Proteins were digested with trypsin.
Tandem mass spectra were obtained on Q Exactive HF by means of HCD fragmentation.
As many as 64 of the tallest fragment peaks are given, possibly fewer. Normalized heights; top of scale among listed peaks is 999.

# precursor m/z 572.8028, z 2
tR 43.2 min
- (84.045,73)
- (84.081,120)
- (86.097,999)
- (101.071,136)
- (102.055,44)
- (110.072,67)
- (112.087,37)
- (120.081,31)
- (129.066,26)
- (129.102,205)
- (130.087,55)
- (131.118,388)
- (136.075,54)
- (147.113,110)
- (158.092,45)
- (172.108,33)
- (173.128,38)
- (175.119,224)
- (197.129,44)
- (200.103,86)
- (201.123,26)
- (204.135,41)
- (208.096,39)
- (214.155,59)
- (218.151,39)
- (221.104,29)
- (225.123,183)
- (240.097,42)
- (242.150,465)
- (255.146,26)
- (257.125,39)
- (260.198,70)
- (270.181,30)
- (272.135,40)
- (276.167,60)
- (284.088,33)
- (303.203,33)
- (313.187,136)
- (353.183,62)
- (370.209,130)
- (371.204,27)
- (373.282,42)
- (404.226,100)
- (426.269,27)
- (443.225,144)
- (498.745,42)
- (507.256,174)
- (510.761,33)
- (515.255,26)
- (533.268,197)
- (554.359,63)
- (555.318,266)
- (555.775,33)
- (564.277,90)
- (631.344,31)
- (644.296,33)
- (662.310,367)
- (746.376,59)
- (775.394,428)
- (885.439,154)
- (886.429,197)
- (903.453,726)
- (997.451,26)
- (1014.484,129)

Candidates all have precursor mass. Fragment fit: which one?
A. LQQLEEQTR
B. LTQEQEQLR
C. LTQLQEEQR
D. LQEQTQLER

Answer: A
Per candidate, the matched b and y ions number 9 for A, 1 for B, 1 for C and 3 for D.

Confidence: high, 99%
Fragment ions: 175.119 (y1+) | 276.167 (y2+) | 404.226 (y3+) | 533.268 (y4+) | 662.310 (y5+) | 775.394 (y6+) | 903.453 (y7+) | 242.150 (b2+) | 370.209 (b3+) | 158.092 (y1-NH3+) | 515.255 (y4-H2O+) | 644.296 (y5-H2O+) | 885.439 (y7-H2O+) | 886.429 (y7-NH3+) | 443.225 (y7-H2O++) | 1014.484 (y8-NH3+) | 507.256 (y8-H2O++) | 225.123 (b2-NH3+) | 353.183 (b3-NH3+) | 214.155 (a2+) | 257.125 (internal-QQ) | 84.045 (immonium E-H2O) | 86.097 (immonium L/I) | 101.071 (immonium Q) | 102.055 (immonium E) | 112.087 (immonium R-NH3)